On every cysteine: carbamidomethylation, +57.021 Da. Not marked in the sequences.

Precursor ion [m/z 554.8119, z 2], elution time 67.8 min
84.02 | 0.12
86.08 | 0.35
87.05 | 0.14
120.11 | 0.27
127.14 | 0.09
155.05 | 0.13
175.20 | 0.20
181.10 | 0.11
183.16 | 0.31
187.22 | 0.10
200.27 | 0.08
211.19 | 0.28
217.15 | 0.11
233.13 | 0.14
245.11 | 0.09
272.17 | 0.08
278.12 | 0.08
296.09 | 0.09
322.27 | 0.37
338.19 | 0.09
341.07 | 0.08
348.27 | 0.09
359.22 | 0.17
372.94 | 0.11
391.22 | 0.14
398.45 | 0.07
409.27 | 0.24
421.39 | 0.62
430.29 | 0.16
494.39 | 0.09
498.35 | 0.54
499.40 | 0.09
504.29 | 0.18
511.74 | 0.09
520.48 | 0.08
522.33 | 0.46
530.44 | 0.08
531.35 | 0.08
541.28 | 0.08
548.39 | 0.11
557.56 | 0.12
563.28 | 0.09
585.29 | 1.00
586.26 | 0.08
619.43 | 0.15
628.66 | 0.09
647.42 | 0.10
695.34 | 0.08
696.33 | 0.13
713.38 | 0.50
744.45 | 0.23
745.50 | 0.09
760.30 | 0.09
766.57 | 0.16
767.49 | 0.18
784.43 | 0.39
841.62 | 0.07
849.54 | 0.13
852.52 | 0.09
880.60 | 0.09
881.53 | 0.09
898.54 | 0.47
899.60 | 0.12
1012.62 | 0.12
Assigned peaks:
| m/z | ion |
|---|---|
| 175.20 | y1 |
| 322.27 | y2 |
| 647.42 | y5 |
| 744.45 | y6 |
| 372.94 | y6^2+ |
| 841.62 | y7 |
| 421.39 | y7^2+ |
| 898.54 | y8 |
| 498.35 | y9^2+ |
| 211.19 | b2 |
| 881.53 | y8-NH3 |
| 541.28 | b6-H2O |
| 183.16 | a2 |
| 120.11 | Imm-F |
| 745.50 | y6 isotope |
| 899.60 | y8 isotope |
Match: LPGPPPLDFR
Match confidence: confident, 99%
Competing matches: none
Formula: C53H81N13O13 | Calculated monoisotopic mass: 1107.6077 Da | Matched intensity: 35% | Bonds covered: 7 of 9 | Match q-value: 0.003 | Protein: DUF2423 domain-containing protein (TGME49_221970, S8FB45) | Protein positions: 71-80 | Species: Toxoplasma gondii

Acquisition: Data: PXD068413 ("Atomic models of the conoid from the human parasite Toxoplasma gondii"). Source species: Toxoplasma gondii. Cryo-EM structures of the Toxoplasma gondii conoid complexes were determined and conoid proteins identified. Proteomics of isolated conoid preparations (gel-separated, pooled sections) supported protein identification; a single run is deposited. Enzyme: trypsin. Spectra from Orbitrap Eclipse. MS2 resolution: low (0.5 m/z tolerance).